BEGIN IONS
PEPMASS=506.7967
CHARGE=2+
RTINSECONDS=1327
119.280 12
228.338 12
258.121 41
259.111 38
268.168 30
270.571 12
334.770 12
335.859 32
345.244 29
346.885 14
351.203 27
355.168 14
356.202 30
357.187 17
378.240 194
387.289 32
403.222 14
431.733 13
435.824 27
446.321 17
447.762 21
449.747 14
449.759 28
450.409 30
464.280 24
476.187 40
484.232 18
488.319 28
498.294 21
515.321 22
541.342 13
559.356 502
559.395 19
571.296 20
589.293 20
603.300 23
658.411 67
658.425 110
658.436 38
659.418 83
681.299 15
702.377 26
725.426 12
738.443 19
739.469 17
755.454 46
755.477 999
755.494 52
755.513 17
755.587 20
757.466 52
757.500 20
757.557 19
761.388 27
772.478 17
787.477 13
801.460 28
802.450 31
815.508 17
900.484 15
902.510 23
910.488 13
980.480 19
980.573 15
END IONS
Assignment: AWPVATIVR
How sure: almost certain
Mods: none
Calculated mass: 1011.5866 Da
Precursor mass error: -7.6 ppm
Bonds covered: 4 of 8
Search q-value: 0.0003
Neutral mass: 1011.579 Da
Peaks accounted for: 258.121 is b2, 378.240 is y7^2, 488.319 is y4, 541.342 is y5-H2O, 559.356 is y5, 658.425 is y6, 738.443 is y7-NH3, 755.477 is y7

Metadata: Sample species: Caulobacter vibrioides. Recorded for this sample: material: whole cells (total protein fraction). Digested with trypsin. Instrument = timsTOF Pro.